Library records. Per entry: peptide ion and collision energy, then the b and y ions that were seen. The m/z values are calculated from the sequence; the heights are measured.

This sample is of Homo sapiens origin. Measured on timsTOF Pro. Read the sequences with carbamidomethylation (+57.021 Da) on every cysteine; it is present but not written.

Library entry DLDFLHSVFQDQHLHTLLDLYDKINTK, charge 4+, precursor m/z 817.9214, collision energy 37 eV
302.195 62 y5 2+
344.145 75 b3
359.708 88 y6 2+
362.203 71 y3
441.240 46 y7 2+
475.287 96 y4
491.214 45 b4
497.782 100 y8 2+
555.295 45 y9 2+
603.382 36 y5
604.298 55 b5
611.838 30 y10 2+
668.380 34 y11 2+
718.409 66 y6
718.903 18 y12 2+
723.338 38 b12 2+
741.357 42 b6
787.433 34 y13 2+
791.868 47 b13 2+
828.389 34 b7
843.975 46 y14 2+
848.410 71 b14 2+
881.473 55 y7
912.504 17 y15 2+
916.939 36 b15 2+
927.457 38 b8
967.463 57 b16 2+
976.534 18 y16 2+
994.557 23 y8
1024.005 9 b17 2+
1034.047 20 y17 2+
1074.526 41 b9
1080.547 23 b18 2+
1098.076 20 y18 2+
1109.584 27 y9
1138.061 41 b19 2+
1171.611 48 y19 2+
1194.603 10 b20 2+
1202.584 72 b10
1222.668 18 y10
1276.134 38 b21 2+
1317.611 30 b11
1333.648 24 b22 2+
1335.752 36 y11

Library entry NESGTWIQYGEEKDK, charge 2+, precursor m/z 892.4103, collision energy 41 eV
244.093 100 b2
331.125 83 b3
390.235 46 y3
489.194 31 b5
519.277 63 y4
648.320 27 y5
675.273 18 b6
705.341 80 y6
788.357 69 b7
868.405 73 y7
996.463 95 y8
1109.547 18 y9
1295.627 70 y10
1396.674 14 y11
1453.696 35 y12

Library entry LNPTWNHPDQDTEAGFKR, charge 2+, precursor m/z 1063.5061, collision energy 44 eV
578.341 78 y5
726.357 100 b6
808.431 24 y7
863.416 51 b7
1051.517 43 y9
1263.596 20 y11
1400.655 41 y12

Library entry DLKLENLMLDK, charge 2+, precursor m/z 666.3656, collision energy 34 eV
262.140 20 y2
357.213 74 b3
375.224 63 y3
470.297 19 b4
506.264 91 y4
599.340 19 b5
619.348 96 y5
713.383 22 b6
733.391 100 y6
826.467 43 b7
862.434 80 y7
957.507 70 b8
975.518 93 y8
1070.591 41 b9
1103.613 50 y9
1185.618 19 b10
1216.697 78 y10

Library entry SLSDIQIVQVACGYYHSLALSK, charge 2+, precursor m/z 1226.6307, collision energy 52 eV
201.123 37 b2
234.145 11 y2
347.229 43 y3
403.182 50 b4
418.266 100 y4
516.266 45 b5
531.350 27 y5
618.382 23 y6
644.325 62 b6
755.441 58 y7
757.409 62 b7
856.477 68 b8
918.504 31 y8
984.536 24 b9
1083.604 41 b10
1138.589 11 y10
1154.642 38 b11
1298.620 26 y11
1314.672 79 b12
1369.657 22 y12
1371.694 58 b13
1468.725 59 y13
1695.852 48 y15
1697.820 56 b15